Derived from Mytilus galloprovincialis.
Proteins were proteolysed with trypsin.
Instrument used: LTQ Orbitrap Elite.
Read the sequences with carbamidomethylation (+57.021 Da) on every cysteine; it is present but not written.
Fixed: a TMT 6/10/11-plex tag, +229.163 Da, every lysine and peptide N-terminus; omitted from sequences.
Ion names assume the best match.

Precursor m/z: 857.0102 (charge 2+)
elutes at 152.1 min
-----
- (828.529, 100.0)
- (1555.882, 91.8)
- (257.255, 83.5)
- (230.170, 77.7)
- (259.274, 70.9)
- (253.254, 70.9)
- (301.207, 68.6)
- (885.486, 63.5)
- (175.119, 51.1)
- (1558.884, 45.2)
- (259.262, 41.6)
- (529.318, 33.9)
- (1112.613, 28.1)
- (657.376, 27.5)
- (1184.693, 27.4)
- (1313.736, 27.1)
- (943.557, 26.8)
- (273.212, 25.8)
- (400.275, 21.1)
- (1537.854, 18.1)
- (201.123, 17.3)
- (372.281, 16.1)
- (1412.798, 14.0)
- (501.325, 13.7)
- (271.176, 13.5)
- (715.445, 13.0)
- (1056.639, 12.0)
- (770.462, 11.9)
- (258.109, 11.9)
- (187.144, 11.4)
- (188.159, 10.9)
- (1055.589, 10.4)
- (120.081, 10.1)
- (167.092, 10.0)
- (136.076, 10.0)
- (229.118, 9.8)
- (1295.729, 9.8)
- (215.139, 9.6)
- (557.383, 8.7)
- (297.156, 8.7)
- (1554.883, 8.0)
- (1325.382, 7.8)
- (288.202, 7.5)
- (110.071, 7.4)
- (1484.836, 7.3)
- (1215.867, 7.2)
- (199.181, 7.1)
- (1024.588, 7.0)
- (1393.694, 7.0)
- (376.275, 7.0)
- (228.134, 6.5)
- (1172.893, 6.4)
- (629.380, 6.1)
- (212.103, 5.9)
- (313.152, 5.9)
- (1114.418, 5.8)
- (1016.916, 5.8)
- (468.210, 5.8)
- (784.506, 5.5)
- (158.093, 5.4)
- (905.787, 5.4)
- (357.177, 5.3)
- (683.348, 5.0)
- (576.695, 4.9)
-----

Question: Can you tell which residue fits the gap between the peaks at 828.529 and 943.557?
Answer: That is a gap of 115.028, so it matches aspartate (D) (residue mass 115.027).

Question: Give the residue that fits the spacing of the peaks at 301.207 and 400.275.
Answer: The observed gap, 99.068, agrees with the residue mass of valine (V), 99.068.

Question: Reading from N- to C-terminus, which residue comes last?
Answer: R = arginine.

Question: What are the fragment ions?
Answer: y1 +R = 175.119 | y2 +L = 288.202 | y7 = 715.445 | y8 +I = 828.529 | y9 +D = 943.557 | y10 +I = 1056.639 | y11 +Q = 1184.693 | y12 +E = 1313.736 | y13 +V = 1412.798 | b1 +A = 301.207 | b2 +V = 400.275 | b3 +E = 529.318 | b4 +Q = 657.376 | b5 +I = 770.462 | b6 +D = 885.486 | b8 +IG = 1055.589 | b9 +G = 1112.613 | y1-NH3 = 158.093 | y2-NH3 = 271.176 | a1 = 273.212 | a2 = 372.281 | a3 = 501.325 | a4 = 629.380 | int TL-CO = 187.144 | int VT = 201.123 | int TL = 215.139 | int IGG = 228.134 | int VE = 229.118 | int EQ = 258.109 | int VEQ = 357.177 | cleaved tag = 230.170

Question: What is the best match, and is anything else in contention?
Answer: AVEQIDIGGVTLLR
P(correct): 99%
Alternative assignments: none

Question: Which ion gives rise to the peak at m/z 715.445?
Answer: m/z 715.445 = y7; the last 7 residues (GGVTLLR), charge 1+.

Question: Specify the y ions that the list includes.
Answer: y1, y2, y7, y8, y9, y10, y11, y12 and y13.

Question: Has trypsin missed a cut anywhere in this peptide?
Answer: The peptide contains none.